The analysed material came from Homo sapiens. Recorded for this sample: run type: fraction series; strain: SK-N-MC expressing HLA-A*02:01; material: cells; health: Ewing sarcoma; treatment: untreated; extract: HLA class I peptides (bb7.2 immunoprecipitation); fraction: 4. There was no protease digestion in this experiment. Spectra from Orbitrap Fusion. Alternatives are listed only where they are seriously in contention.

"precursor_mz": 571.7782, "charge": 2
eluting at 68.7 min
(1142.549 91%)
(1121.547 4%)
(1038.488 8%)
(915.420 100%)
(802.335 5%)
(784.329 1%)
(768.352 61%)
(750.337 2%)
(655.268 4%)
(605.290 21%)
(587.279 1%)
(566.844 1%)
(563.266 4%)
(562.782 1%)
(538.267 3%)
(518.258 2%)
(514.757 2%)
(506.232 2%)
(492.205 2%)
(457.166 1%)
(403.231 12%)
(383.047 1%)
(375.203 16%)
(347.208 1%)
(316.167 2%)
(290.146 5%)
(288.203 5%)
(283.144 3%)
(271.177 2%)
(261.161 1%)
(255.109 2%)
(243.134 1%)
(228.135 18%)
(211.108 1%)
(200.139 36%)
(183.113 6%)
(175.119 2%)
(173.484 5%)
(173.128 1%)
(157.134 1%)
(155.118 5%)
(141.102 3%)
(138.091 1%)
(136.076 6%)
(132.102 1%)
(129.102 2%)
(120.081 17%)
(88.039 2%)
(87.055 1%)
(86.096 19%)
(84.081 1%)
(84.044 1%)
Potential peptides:
1. NLFYSDDRL	almost certain, 99%
Formula: C51H75N13O17
Monoisotopic mass: 1141.5404 Da
Error: +1.3 ppm
Share of listed intensity explained: 86%
Backbone bonds with an ion: 8 of 8
Protein's organism: Homo sapiens
Measured neutral mass: 1141.542 Da
Stretches of unproven order: none
Marked peaks:
(1142.549 91%) p
(1121.547 4%) unknown
(1038.488 8%) unknown
(915.420 100%) y7
(802.335 5%) unknown
(784.329 1%) unknown
(768.352 61%) y6
(750.337 2%) y6-18
(655.268 4%) unknown
(605.290 21%) y5
(587.279 1%) y5-18
(566.844 1%) unknown
(563.266 4%) p-17^2
(562.782 1%) unknown
(538.267 3%) b4
(518.258 2%) y4
(514.757 2%) y8^2
(506.232 2%) b8^2
(492.205 2%) unknown
(457.166 1%) unknown
(403.231 12%) y3
(383.047 1%) unknown
(375.203 16%) b3
(347.208 1%) a3
(316.167 2%) unknown
(290.146 5%) unknown
(288.203 5%) y2
(283.144 3%) unknown
(271.177 2%) y2-17
(261.161 1%) int. LF
(255.109 2%) unknown
(243.134 1%) unknown
(228.135 18%) b2
(211.108 1%) b2-17
(200.139 36%) a2
(183.113 6%) unknown
(175.119 2%) unknown
(173.484 5%) unknown
(173.128 1%) unknown
(157.134 1%) unknown
(155.118 5%) unknown
(141.102 3%) unknown
(138.091 1%) unknown
(136.076 6%) Imm-Y
(132.102 1%) y1
(129.102 2%) unknown
(120.081 17%) Imm-F
(88.039 2%) Imm-D
(87.055 1%) a1
(86.096 19%) Imm-L/I
(84.081 1%) unknown
(84.044 1%) unknown